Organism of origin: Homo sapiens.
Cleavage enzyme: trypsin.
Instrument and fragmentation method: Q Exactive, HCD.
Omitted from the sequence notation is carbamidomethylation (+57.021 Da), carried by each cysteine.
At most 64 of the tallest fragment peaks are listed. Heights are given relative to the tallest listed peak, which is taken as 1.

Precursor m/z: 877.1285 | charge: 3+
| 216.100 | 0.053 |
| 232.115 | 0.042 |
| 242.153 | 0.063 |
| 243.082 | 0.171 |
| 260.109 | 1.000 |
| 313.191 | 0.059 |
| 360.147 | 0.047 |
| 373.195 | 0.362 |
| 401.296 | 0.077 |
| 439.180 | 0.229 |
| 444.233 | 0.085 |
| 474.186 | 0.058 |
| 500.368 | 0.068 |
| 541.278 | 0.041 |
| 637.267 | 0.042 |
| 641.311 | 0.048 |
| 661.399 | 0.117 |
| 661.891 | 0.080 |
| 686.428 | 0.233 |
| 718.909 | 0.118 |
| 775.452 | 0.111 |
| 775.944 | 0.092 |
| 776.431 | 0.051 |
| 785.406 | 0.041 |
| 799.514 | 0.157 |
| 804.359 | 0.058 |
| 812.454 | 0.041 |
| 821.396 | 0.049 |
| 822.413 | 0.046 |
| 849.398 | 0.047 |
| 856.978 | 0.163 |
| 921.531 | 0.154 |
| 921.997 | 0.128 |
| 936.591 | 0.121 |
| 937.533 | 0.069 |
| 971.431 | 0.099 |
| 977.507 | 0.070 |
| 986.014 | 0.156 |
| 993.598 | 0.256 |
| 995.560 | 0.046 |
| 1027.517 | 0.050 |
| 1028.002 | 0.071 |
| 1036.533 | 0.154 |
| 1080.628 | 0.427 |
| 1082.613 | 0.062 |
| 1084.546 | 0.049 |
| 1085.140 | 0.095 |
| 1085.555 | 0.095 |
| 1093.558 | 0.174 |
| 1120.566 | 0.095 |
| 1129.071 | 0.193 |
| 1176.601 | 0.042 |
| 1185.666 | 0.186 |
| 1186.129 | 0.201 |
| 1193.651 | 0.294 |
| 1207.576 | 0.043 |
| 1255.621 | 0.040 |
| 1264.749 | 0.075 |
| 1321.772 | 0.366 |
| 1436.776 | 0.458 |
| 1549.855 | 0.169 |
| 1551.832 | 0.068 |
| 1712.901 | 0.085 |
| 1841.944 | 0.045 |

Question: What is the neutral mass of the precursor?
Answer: 2628.364 Da = 3 × (m/z − 1.00728).

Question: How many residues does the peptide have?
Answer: Length: 24 residues.

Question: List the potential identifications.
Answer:
#1 MQLANTEEYIDGALSGHLGEVLIR: very strong

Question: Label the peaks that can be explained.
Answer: b2+ = 260.109, y14+ = 1436.776, y10+ = 1080.628, y13+ = 1321.772, b3+ = 373.195, y9+ = 993.598, y6+ = 686.428, y21++ = 1129.071, y20++ = 1093.558, b2-NH3+ = 243.082, y15+ = 1549.855, y16++ = 856.978, y7+ = 799.514, y18++ = 986.014, y19++ = 1036.533, y14++ = 718.909, y13++ = 661.399, y15++ = 775.452, y21-NH3++ = 1120.566, y16+ = 1712.901, b4+ = 444.233, y3+ = 401.296, y12+ = 1264.749, y18-NH3++ = 977.507, y4+ = 500.368, internal QL = 242.153, internal QLA = 313.191, internal NTEE = 474.186, internal NT = 216.100, y19-H2O++ = 1027.517, y20-H2O++ = 1084.546, b6-H2O+ = 641.311, y17+ = 1841.944, y22-H2O++ = 1176.601, a2+ = 232.115